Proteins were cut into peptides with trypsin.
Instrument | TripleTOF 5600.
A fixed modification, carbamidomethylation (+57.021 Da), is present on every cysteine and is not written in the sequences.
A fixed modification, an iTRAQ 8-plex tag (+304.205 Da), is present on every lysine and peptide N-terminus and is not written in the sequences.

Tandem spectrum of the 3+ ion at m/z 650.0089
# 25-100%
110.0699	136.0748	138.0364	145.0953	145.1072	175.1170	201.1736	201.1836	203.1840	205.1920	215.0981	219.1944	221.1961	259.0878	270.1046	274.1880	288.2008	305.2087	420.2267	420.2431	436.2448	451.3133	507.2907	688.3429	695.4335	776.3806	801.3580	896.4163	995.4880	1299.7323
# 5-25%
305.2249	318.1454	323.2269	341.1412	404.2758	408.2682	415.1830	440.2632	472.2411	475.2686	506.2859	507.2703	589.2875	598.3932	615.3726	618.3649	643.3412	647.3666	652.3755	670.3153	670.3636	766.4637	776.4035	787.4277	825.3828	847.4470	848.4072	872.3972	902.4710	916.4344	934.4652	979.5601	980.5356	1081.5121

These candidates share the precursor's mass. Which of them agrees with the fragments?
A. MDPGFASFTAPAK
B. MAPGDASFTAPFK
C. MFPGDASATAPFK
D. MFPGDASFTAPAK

B, MAPGDASFTAPFK. b and y ions matched to peaks: 2 for A, 9 for B, 6 for C and 2 for D.

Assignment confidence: 0.99
Peaks accounted for: {"451.3133": "y1+ +K", "598.3932": "y2+ +F", "695.4335": "y3+ +P", "766.4637": "y4+ +A", "436.2448": "b1+ +M", "507.2907": "b2+ +A", "776.3806": "b5+ +PGD", "934.4652": "b7+ +AS", "1081.5121": "b8+ +F", "643.3412": "b4-H2O+", "916.4344": "b7-H2O+", "270.1046": "int(PGD)", "341.1412": "int(APGD)", "305.2087": "tag ion"}